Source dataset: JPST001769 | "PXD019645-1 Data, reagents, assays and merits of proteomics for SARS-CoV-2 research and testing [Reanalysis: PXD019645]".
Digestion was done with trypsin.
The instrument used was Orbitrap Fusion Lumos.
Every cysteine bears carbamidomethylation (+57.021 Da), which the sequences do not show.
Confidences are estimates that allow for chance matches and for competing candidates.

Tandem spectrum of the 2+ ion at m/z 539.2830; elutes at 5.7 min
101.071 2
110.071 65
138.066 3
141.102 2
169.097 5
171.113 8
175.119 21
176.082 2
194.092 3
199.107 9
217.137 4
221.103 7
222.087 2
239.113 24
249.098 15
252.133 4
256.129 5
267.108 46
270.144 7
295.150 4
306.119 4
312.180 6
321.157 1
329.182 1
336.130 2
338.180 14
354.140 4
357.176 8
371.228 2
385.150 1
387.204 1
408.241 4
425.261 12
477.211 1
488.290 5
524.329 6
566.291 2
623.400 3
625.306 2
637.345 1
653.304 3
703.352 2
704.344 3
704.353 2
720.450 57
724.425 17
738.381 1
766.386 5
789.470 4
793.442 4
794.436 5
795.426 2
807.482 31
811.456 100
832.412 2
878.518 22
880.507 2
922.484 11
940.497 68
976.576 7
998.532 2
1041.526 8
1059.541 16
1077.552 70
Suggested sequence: HESWLLHR [firm]
Modified residues: none; Calculated monoisotopic mass: 1076.5516 Da; Order not fixed by the main ion series: W4-L5
What each peak is: immonium H at 110.07, y1 at 175.12, a2 at 239.11, b2-H2O at 249.10, b2 at 267.11, y2-NH3 at 295.15, y2 at 312.18, b3-H2O at 336.13, b3 at 354.14, int SWL at 387.20, y3 at 425.26, a5 at 625.31, b5 at 653.30, y5 at 724.43, b6 at 766.39, y6-H2O at 793.44, y6-NH3 at 794.44, y6 at 811.46, y7-H2O at 922.48, y7 at 940.50, parent at 1077.55